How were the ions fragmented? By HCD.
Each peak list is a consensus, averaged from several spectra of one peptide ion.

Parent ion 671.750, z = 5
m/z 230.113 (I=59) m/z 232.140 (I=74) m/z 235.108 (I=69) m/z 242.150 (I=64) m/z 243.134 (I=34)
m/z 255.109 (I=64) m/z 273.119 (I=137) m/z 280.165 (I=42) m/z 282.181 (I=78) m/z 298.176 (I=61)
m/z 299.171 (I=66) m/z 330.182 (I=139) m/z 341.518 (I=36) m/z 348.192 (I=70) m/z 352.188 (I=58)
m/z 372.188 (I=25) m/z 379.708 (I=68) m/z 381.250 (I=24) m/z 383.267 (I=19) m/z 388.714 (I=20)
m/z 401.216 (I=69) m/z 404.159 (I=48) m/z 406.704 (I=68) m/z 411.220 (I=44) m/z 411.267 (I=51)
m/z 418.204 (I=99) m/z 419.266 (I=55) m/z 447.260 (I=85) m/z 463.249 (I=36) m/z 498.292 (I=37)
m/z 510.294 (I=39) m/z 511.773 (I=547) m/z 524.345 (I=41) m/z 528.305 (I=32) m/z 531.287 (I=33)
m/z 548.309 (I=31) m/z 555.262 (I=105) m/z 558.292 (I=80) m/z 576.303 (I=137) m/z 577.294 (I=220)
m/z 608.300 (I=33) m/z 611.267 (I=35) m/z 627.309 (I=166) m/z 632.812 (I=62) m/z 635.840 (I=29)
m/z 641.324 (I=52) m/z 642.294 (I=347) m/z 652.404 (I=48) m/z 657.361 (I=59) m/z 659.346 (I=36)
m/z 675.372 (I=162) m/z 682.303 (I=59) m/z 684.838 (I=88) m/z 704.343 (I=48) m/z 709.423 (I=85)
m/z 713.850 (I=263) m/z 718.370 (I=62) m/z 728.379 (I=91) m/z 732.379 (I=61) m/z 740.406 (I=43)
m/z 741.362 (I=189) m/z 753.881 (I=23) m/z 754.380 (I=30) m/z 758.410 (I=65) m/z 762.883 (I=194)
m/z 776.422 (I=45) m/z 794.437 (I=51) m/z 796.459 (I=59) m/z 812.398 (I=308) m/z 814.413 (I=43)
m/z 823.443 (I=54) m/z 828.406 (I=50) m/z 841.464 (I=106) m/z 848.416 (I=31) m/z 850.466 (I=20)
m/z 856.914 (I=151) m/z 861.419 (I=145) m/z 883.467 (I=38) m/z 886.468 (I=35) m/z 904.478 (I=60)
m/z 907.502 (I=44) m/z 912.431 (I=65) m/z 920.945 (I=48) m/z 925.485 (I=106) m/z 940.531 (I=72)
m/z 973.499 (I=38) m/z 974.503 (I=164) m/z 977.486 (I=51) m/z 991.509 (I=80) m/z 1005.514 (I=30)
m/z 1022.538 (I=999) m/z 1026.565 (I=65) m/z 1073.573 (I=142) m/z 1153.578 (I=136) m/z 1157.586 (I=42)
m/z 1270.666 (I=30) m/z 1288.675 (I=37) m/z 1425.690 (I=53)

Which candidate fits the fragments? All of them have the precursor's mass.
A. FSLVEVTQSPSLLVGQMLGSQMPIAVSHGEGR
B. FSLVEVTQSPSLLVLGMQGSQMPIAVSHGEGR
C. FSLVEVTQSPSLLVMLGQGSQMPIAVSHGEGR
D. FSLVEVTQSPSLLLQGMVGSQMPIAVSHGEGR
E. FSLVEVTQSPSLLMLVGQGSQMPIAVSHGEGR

Choose D, FSLVEVTQSPSLLLQGMVGSQMPIAVSHGEGR. The matched b and y ions number 27 for A, 27 for B, 27 for C, 31 for D and 28 for E.

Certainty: firm, 99%
Ion assignments: internal TQ at 230.113; y2 at 232.140; b2 at 235.108; internal LQ at 242.150; internal GSQ-H2O at 255.109; internal GSQ at 273.119; internal PSL-H2O at 280.165; internal PIA at 282.181; internal PSL at 298.176; internal LQG at 299.171; b3-H2O at 330.182; y10+++ at 341.518; b3 at 348.192; internal VGSQ at 372.188; internal PIAV at 381.250; internal GSQM at 404.159; y8++ at 406.704; internal PSLL at 411.267; y4 at 418.204; a4 at 419.266; b4 at 447.260; y9++ at 463.249; y10++ at 511.773; internal PSLLL at 524.345; a5 at 548.309; y5 at 555.262; b5-H2O at 558.292; b5 at 576.303; y11++ at 577.294; y12-NH3++ at 632.812; y12++ at 641.324; y6 at 642.294; internal PSLLLQ at 652.404; b6-H2O at 657.361; b6 at 675.372; y13++ at 684.838; y14-H2O++ at 704.343; y7 at 741.362; y15-H2O++ at 753.881; y15-H2O++ iso1 at 754.380; b7-H2O at 758.410; y15++ at 762.883; b7 at 776.422; y8 at 812.398; y16++ at 828.406; y17++ at 856.914; b8-H2O at 886.468; b8 at 904.478; y18-NH3++ at 912.431; y18++ at 920.945; y9 at 925.485; b9-H2O at 973.499; y19++ at 977.486; b9 at 991.509; y10-NH3 at 1005.514; y10 at 1022.538; y11 at 1153.578; b11-H2O at 1157.586; b12-H2O at 1270.666; b12 at 1288.675; y14 at 1425.690